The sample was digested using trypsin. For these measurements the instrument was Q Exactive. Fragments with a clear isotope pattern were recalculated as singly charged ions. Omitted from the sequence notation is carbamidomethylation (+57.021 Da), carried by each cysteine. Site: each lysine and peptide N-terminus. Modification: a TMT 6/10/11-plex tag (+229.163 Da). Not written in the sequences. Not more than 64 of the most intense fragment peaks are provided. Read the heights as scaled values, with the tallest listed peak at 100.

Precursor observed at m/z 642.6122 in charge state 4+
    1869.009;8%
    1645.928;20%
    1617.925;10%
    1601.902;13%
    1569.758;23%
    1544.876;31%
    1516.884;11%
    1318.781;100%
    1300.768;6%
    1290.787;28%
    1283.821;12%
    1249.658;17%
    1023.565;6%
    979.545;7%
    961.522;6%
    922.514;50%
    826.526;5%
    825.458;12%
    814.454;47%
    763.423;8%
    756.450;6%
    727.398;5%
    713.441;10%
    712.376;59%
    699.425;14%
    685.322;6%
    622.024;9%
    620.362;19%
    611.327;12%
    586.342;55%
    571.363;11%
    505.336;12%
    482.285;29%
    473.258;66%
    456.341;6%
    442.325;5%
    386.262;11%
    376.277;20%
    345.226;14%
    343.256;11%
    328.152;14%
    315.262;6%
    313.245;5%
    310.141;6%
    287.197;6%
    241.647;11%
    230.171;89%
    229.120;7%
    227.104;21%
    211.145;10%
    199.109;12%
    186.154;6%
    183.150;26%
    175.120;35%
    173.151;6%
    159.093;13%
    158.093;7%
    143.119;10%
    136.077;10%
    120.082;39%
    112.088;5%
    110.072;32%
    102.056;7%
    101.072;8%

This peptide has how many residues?
Number of residues: 19.

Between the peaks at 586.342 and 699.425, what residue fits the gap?
The residue mass of leucine or isoleucine (L/I) is 113.084, which matches the gap of 113.083.

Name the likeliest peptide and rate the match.
GADLLDFKPETPITEHGLR
Chance of being right: 99%

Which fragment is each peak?
| m/z | ion |
|---|---|
| 1318.781 | b8 |
| 230.171 | whole tag |
| 473.258 | b3 |
| 712.376 | y6 |
| 586.342 | b4 |
| 922.514 | y8 |
| 814.454 | b6 |
| 120.082 | Imm-F |
| 175.120 | y1 |
| 110.072 | Imm-H |
| 1544.876 | b10 |
| 482.285 | y4 |
| 1290.787 | a8 |
| 183.150 | internal PI-CO |
| 227.104 | internal PE |
| 1645.928 | b11 |
| 620.362 | internal DFK |
| 1249.658 | y11 |
| 345.226 | y3 |
| 328.152 | internal PET |
| 699.425 | b5 |
| 505.336 | internal FK |
| 199.109 | internal TP |
| 825.458 | y7 |
| 611.327 | y5 |
| 241.647 | y4²⁺ |
| 1516.884 | a10 |
| 211.145 | internal PI |
| 1617.925 | a11 |
| 1869.009 | y14 |
| 229.120 | internal DL |
| 102.056 | Imm-E |
| 158.093 | y1-NH3 |
| 310.141 | internal PET-H2O |
| 961.522 | b7 |
| 1300.768 | b8-H2O |
| 1023.565 | y9 |
| 112.088 | Imm-R-NH3 |

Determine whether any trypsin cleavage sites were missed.
The peptide contains none.

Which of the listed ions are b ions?
b3, b4, b5, b6, b7, b8, b10 and b11.